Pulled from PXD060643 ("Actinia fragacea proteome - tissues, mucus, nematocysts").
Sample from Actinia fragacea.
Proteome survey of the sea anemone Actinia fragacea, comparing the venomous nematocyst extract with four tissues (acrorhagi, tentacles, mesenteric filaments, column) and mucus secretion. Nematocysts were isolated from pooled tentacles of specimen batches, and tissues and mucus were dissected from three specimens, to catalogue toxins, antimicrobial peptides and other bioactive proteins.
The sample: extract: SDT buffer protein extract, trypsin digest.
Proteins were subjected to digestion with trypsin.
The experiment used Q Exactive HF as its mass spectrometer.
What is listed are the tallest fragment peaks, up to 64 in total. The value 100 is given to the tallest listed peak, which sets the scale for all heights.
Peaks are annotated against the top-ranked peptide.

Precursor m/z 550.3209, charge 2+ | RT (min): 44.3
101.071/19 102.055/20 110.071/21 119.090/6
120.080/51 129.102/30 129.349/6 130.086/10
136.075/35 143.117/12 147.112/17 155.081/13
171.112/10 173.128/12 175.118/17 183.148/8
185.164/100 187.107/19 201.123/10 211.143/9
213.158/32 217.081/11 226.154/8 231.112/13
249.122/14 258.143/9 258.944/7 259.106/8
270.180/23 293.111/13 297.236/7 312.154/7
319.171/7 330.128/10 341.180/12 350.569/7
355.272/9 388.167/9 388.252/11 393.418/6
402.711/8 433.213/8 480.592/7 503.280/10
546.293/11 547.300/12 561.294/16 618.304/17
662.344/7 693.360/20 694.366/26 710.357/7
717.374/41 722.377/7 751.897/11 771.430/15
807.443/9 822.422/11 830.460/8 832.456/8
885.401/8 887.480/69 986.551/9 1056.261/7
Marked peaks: 185.16 = a(2) | 887.48 = y(8) | 717.37 = y(6) | 213.16 = b(2) | 129.10 = y(1)-18 | 270.18 = b(3) | 101.07 = Q immonium | 147.11 = y(1) | 618.30 = y(5) | 388.25 = y(3) | 130.09 = y(1)-17 | 330.13 = int. VDD | 503.28 = y(4) | 258.14 = y(2)-17 | 986.55 = y(9) | 830.46 = y(7)
Proposed peptide: LVGIVDDLQK
Confidence: secure
Error: -1.1 ppm
Cleavages seen: 8 of 9
Precursor neutral mass: 1098.627 Da